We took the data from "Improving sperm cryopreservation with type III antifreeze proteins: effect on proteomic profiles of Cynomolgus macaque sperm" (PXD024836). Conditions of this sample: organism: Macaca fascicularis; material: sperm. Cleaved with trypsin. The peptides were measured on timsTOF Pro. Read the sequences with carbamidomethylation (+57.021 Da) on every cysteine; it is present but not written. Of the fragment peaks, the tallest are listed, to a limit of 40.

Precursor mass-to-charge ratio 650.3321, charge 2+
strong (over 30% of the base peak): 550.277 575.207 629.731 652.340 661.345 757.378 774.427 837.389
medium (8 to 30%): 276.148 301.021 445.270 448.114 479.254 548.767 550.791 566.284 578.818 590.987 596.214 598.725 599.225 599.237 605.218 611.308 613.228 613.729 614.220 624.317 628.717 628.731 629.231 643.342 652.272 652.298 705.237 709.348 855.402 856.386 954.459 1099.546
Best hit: SLGMHISEVQAK
Probability correct: 0.90
PTMs: none | Monoisotopic mass: 1298.6653 Da | Precursor mass error: -12.0 ppm | Explained intensity: 26% | Bond coverage: 5 of 11 | Order not shown by the fragments: S1-L2, G3-H5, S7-E8, Q10-K12
Fragment ions: 445.270 (y4), 550.277 (y10(2+)), 661.345 (y6), 774.427 (y7), 837.389 (b8-H2O), 855.402 (b8), 954.459 (b9), 1099.546 (y10)